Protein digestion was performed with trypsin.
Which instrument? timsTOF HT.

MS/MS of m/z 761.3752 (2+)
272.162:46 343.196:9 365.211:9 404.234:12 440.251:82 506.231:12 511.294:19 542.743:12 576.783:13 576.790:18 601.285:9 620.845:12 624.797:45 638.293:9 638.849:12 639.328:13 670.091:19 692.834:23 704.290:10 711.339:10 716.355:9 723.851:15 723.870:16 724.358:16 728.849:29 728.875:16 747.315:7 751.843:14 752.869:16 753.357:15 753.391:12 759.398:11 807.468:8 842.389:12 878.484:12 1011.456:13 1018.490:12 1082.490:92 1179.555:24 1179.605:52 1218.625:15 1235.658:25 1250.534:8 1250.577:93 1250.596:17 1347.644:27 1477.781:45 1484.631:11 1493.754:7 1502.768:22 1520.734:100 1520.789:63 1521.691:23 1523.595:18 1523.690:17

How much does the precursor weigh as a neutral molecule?
Multiplying (m/z − 1.00728) by 2 gives a neutral mass of 1520.736 Da.

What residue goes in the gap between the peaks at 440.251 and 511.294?
Gap 71.043: alanine (A), residue mass 71.037.

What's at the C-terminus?
It is glycine (G).

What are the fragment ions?
272.162: y3
343.196: y4
440.251: y5
511.294: y6
639.328: b6
1011.456: b9
506.231: b9(2+)
1082.490: b10
1179.555: b11
1250.577: b12
1347.644: b13
723.851: b14(2+)
1018.490: b10-CH4SO
752.869: prec-NH3(2+)
724.358: b14(2+) M+1

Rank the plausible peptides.
LHAM[Oxidation]GLDEQAPAPVG
Assignment confidence: 99%

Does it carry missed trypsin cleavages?
Count: 0.

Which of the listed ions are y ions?
y3, y4, y5 and y6.

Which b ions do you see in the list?
b6, b9, b10, b11, b12, b13 and b14.

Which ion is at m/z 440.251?
m/z 440.251: y5, the last 5 residues (PAPVG), charge 1+.